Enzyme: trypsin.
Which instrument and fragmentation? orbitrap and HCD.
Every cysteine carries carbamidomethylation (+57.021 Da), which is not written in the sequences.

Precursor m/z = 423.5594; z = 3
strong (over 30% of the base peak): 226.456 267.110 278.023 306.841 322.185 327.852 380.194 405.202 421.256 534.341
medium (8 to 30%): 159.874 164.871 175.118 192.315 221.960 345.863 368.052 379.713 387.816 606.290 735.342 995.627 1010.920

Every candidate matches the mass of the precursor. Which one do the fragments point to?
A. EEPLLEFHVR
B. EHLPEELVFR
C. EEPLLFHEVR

B
b and y ions matched: 1 for A, 8 for B and 1 for C.

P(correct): 99%
Fragment annotation:
| m/z | ion |
|---|---|
| 175.12 | y1 |
| 322.19 | y2 |
| 421.26 | y3 |
| 534.34 | y4 |
| 267.11 | b2 |
| 380.19 | b3 |
| 606.29 | b5 |
| 735.34 | b6 |